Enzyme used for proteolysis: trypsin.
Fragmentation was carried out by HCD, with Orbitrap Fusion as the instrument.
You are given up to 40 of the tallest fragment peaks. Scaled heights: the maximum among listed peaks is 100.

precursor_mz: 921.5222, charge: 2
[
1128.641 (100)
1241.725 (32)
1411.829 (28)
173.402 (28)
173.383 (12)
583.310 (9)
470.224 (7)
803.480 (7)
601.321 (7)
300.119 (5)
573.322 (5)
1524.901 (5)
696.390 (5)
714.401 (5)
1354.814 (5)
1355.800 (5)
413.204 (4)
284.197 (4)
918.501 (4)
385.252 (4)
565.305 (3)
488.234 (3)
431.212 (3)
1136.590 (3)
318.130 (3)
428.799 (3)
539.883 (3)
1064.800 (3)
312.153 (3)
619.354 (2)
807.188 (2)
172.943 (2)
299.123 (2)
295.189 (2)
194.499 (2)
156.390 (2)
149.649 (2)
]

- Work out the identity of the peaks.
  y3 +PIR 385.252, y5 +FS 619.354, y7 +AI 803.480, y8 +D 918.501, y10 +PI 1128.641, y11 +I 1241.725, y12 +I 1354.814, y13 +G 1411.829, y14 +I 1524.901, b3 +TN(+0.98)T 318.130, b4 +I 431.212, b5 +G 488.234, b6 +I 601.321, b7 +I 714.401, b3-H2O 300.119, b4-H2O 413.204, b5-H2O 470.224, b6-H2O 583.310, b7-H2O 696.390, a6 573.322, int IGI 284.197

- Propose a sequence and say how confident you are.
  TN(+0.98)TIGIIPIDAIFSPIR [95%]

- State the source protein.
  DNA-directed RNA polymerase subunit alpha (rpoA, A0A0D8FWV2), residues 156 to 172.

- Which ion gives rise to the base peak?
  m/z 1128.641 is labelled y10, which refers to the last 10 residues (PIDAIFSPIR), charge 1+.

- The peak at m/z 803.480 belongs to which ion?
  The ion at m/z 803.480 is y7, corresponding to the last 7 residues (AIFSPIR), charge 1+.